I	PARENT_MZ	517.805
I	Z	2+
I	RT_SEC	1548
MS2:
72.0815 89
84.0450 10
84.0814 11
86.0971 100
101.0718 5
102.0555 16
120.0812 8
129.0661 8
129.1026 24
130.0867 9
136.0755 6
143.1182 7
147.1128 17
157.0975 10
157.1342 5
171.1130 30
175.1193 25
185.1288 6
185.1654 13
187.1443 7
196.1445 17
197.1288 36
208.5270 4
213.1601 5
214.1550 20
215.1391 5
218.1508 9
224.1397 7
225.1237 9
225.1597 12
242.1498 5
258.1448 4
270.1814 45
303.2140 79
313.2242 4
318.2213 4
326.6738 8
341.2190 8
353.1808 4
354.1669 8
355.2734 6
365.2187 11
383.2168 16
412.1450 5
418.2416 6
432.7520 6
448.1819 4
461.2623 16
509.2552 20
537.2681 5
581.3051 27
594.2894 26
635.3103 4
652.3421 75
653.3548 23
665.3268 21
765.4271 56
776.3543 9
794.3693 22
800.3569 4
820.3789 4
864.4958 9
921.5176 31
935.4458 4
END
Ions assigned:
175.1193  y1 +R
303.2140  y2 +K
418.2416  y3 +D
581.3051  y4 +Y
652.3421  y5 +A
326.6738  y5^2
765.4271  y6 +I
383.2168  y6^2
864.4958  y7 +V
432.7520  y7^2
921.5176  y8 +G
461.2623  y8^2
171.1130  b2 +IG
270.1814  b3 +V
635.3103  y5-NH3
143.1182  a2
129.1026  int. GV-CO
157.0975  int. GV
157.1342  int. IA-CO
185.1288  int. IA
185.1654  int. VI-CO
213.1601  int. VI
341.2190  int. GVIA
72.0815  V immonium
84.0814  K-NH3 immonium
86.0971  L/I immonium
136.0755  Y immonium
Best match: IGVIAYDKR
Confidence: 0.99
Alternative assignments: none
Calculated monoisotopic mass: 1033.5920 Da; Share of listed intensity explained: 65%; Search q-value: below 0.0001; Protein: Transcription termination/antitermination protein NusA (nusA, A0AA88Z5J6); Position in protein: 238-246; Order not shown by the fragments: none

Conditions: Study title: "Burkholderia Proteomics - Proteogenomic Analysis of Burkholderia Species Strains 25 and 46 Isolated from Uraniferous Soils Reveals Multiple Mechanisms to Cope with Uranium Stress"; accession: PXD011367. The sample was taken from Burkholderia sp. H5.7(2011). The sample: strain: SRS-46; genome: SAMN08567954; material: cells; treatment: untreated (no uranium); dose: 0 µM uranium; time: 1 day; medium: 4 M medium with 0.04% yeast extract. The protease used was trypsin. MS instrument: Q Exactive.